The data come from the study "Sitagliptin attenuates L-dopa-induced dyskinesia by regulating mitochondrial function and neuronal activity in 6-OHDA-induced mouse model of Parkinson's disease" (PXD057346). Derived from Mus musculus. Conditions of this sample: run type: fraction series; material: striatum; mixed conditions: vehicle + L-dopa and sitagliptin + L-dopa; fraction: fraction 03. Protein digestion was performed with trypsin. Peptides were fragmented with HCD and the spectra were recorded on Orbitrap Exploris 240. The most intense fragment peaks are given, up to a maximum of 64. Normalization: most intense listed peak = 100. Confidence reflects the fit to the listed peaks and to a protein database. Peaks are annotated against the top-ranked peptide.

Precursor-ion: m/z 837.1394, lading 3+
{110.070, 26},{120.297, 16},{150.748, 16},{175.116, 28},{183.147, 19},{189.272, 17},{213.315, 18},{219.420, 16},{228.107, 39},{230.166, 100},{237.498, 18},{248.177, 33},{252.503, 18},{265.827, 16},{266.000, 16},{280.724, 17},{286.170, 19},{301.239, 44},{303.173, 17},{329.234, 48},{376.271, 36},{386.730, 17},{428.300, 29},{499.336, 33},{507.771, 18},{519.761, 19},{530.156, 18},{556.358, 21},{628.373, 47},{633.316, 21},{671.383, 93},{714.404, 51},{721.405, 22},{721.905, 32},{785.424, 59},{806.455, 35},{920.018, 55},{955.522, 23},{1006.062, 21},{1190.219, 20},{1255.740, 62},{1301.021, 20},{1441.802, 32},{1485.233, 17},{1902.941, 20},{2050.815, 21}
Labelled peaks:
  175.116 y1+
  714.404 y6+
  1255.740 y9+
  628.373 y9++
  1441.802 y11+
  721.405 y11++
  806.455 y13++
  920.018 y15++
  329.234 b1+
  428.300 b2+
  499.336 b3+
  556.358 b4+
  671.383 b5+
  785.424 b6+
  955.522 b8+
  301.239 a1+
  230.166 intact tag
  721.905 y11++ isotope
Possible peptides: {"[+229.1629]-VVAGN[+0.9840]NIGIGEPSK[+229.1629]PSELLR": "99%"}
Theoretical neutral mass: 2508.4317 Da; Precursor error: -14.1 ppm; Matched intensity: 59%; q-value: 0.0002; Protein match: Contactin-6 (Cntn6, Q9JMB8); Species: Mus musculus; Precursor neutral mass: 2508.396 Da; Order taken from the database: G10-E11, P12-K14, P15-L19